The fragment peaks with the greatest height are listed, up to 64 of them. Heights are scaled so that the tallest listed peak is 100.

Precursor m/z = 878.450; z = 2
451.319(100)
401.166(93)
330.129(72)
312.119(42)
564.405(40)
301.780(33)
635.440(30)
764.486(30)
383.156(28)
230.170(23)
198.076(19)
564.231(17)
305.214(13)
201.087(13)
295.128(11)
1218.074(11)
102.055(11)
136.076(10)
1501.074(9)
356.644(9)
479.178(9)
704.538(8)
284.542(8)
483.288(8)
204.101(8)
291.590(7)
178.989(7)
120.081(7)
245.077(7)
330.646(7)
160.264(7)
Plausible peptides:
- (ac)-GTEAYDEAIEALK(tmtpro)	0.99
Mods: acetylation on the N-terminus and a TMTpro tag on K13; Chemical formula: C71[13C]7H123N15[15N]2O28; Matched intensity: 74%; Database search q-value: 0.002; Neutral mass: 1754.885 Da
Ion assignments: 451.32 [y1], 564.41 [y2], 635.44 [y3], 764.49 [y4], 201.09 [b2], 330.13 [b3], 401.17 [b4], 564.23 [b5], 312.12 [b3-H2O], 383.16 [b4-H2O], 245.08 [int. DE], 479.18 [int. EAYD], 102.06 [imm. E], 136.08 [imm. Y], 305.21 [whole tag]

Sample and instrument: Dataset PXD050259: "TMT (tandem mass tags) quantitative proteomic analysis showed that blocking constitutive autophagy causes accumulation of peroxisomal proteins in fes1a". Species: Arabidopsis thaliana. Recorded for this sample: material: seedlings; medium: MS solid medium. Proteolysis: trypsin. Instrument: Q Exactive HF, HCD.